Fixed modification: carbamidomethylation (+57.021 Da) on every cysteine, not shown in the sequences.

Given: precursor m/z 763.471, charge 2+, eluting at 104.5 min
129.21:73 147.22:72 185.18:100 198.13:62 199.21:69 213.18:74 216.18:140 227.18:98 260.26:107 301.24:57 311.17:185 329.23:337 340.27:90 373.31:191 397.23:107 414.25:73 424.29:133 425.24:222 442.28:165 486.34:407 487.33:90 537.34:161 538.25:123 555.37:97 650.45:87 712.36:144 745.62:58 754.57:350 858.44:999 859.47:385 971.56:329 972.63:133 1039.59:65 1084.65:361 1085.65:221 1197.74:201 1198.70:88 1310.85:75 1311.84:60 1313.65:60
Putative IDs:
- QSLILLPFKPELK (confidence 0.99)
Explained intensity: 84%
From protein: Apolipoprotein Bb, tandem duplicate 1 isoform X1 (apobb.1, A0A8M2B7H0)
Position in protein: 1445-1457
Residues whose order the peaks leave open: Q1-S2, P7-K9, P10-E11
What each peak is:
- y1-H2O, 129.21
- y1, 147.22
- b2-H2O, 198.13
- b2-NH3, 199.21
- b2, 216.18
- y2, 260.26
- a3, 301.24
- b3-H2O, 311.17
- b3, 329.23
- a4, 414.25
- b4-H2O, 424.29
- b4-NH3, 425.24
- b4, 442.28
- y4, 486.34
- y4 13C, 487.33
- b5-H2O, 537.34
- b5, 555.37
- b6-H2O, 650.45
- parent-H2O 2+, 754.57
- y7, 858.44
- y7 13C, 859.47
- y8, 971.56
- y8 13C, 972.63
- y9, 1084.65
- y9 13C, 1085.65
- y10, 1197.74
- y10 13C, 1198.70
- y11, 1310.85
- y11 13C, 1311.84

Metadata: This sample is of Danio rerio origin. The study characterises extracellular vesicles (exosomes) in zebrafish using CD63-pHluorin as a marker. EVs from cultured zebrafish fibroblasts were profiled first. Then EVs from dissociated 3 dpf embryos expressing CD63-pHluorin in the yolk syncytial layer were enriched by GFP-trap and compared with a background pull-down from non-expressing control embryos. Proteins were digested with trypsin. Spectra from LTQ Orbitrap, fragmentation method HCD. Low-resolution MS/MS; allow 0.5 m/z on fragment masses.